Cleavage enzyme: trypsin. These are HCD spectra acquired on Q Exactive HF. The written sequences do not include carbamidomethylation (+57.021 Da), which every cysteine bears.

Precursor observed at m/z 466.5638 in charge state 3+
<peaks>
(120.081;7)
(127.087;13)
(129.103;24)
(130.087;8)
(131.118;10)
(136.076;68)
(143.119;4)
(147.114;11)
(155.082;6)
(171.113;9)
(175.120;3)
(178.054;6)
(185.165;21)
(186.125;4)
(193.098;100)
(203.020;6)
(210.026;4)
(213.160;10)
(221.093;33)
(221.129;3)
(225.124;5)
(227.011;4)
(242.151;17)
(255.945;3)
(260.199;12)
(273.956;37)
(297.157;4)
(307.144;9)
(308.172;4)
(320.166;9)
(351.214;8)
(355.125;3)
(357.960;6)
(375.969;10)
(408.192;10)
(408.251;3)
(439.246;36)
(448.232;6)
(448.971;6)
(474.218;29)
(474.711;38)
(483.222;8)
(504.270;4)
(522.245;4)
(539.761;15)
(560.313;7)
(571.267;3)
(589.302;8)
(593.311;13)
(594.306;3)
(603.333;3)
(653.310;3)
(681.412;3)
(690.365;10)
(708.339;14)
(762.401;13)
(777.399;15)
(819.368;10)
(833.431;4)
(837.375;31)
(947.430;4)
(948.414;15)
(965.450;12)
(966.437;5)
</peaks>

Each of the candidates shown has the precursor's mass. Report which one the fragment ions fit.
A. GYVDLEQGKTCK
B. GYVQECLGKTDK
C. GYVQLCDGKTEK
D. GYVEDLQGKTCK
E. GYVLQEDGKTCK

E: GYVLQEDGKTCK. Totals of matched b and y ions: 9 for A, 5 for B, 6 for C, 9 for D and 13 for E.

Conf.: 0.99
Fragment annotation:
- 129.103: y1-H2O
- 130.087: y1-NH3
- 136.076: imm(Y)
- 147.114: y1
- 185.165: internal-VL-CO
- 186.125: internal-GK
- 193.098: a2
- 213.160: internal-VL
- 221.093: b2
- 242.151: internal-LQ
- 297.157: y5^2
- 307.144: y2
- 320.166: b3
- 408.192: y3
- 474.218: y8-H2O^2
- 474.711: y8-NH3^2
- 483.222: y8^2
- 539.761: y9^2
- 589.302: y10^2
- 593.311: y5
- 708.339: y6
- 819.368: y7-H2O
- 837.375: y7
- 947.430: y8-H2O
- 948.414: y8-NH3
- 965.450: y8